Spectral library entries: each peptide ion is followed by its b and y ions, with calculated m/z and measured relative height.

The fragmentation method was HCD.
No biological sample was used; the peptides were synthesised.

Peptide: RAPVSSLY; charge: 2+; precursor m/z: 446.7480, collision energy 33
182.08 709 y1
228.15 110 b2
295.17 80 y2
325.20 50 b3
424.27 130 b4
511.30 110 b5
598.33 999 b6
711.41 420 b7

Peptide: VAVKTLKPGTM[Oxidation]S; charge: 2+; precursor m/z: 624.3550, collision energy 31
171.11 604 b2
253.09 128 y2
270.18 209 b3
354.13 35 y3
398.28 139 b4
489.77 453 y9++
499.32 221 b5
508.21 999 y5
539.30 314 y10++
571.83 70 b11++
574.82 209 y11++
612.41 186 b6
636.30 302 y6
740.50 139 b7
749.39 267 y7
850.43 848 y8
894.58 23 b9
978.53 395 y9
995.62 35 b10
1077.60 93 y10

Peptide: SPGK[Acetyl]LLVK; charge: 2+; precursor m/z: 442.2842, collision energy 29
147.11 170 y1
185.09 90 b2
242.11 10 b3
246.18 70 y2
359.27 40 y3
398.77 999 y7++
472.35 60 y4
525.30 30 b5
638.39 40 b6
642.45 50 y5
699.48 410 y6
737.46 10 b7
796.53 60 y7

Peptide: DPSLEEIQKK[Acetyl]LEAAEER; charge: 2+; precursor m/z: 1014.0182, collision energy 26
175.12 20 y1
304.16 30 y2
504.24 10 y4
542.25 20 b5
575.28 50 y5
671.29 70 b6
678.88 10 y11++
704.32 40 y6
743.40 30 y12++
784.37 50 b7
807.92 30 y13++
817.41 50 y7
864.46 50 y14++
907.98 60 y15++
912.43 20 b8
956.50 999 y16++
987.51 80 y8
1115.61 50 y9
1210.63 20 b10
1243.66 80 y10
1356.75 50 y11
1452.76 20 b12
1485.79 30 y12

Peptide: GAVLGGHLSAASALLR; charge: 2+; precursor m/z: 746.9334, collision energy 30
175.12 390 y1
228.13 549 b3
341.22 250 b4
519.81 150 y10++
576.83 220 y12++
592.32 150 b7
630.39 110 y6
633.37 310 y13++
682.90 100 y14++
705.40 140 b8
788.46 999 y8
901.55 509 y9
1038.61 150 y10
1092.58 440 b13
1095.63 350 y11
1152.65 699 y12
1265.73 130 y13

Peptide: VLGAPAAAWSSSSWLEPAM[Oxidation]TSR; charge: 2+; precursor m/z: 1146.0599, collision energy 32
175.12 230 y1
213.16 300 b2
270.18 999 b3
341.22 200 b4
363.20 180 y3
580.35 190 b7
678.32 519 y6
920.45 180 y8
975.95 290 y18++
1193.56 230 y10
1280.59 150 y11
1367.63 300 y12
1454.66 500 y13
1640.74 579 y14
1710.85 210 b17
1711.77 340 y15
1782.81 240 y16
1853.85 140 y17
1950.90 330 y18

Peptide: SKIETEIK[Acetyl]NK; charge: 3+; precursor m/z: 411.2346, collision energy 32
147.11 180 y1
216.13 200 b2
261.16 480 y2
272.68 60 y4++
329.22 110 b3
431.26 999 y3
458.26 150 b4
544.35 569 y4
559.31 110 b5
673.39 80 y5
688.35 120 b6